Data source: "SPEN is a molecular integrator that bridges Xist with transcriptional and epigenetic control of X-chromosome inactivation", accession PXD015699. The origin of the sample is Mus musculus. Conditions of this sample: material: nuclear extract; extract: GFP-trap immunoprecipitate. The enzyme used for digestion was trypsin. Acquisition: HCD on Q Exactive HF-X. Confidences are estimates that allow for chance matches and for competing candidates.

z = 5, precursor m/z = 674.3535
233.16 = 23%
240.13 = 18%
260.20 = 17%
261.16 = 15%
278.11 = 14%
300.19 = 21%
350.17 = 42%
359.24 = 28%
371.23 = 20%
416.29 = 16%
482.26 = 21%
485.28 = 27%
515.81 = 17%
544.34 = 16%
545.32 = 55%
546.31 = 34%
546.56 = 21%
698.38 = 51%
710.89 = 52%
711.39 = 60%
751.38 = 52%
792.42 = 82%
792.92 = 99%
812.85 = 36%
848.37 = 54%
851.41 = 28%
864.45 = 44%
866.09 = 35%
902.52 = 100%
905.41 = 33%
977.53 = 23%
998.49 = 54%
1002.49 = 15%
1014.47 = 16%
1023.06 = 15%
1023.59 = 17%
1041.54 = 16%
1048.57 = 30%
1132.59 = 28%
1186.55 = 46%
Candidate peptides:
- LFDRGDFYTAHGEDALLAAREVFKTQGVIK (prob. 90%)
PTMs: none | Elemental formula: C153H235N41O45 | Error: -1.5 ppm | Backbone bonds with an ion: 10 of 29 | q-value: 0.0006 | Organism: Mus musculus | Neutral mass: 3366.731 Da | Stretches of unproven order: L1-F2, D3-F7, T9-A10, G12-D14, L16-T25, G27-V28, I29-K30
Peak assignments:
260.20	y2
416.29	y4
544.34	y5
1023.06	y19++
261.16	b2
851.41	b7
1014.47	b8
1186.55	b10
812.85	b14++
848.37	b15++
233.16	a2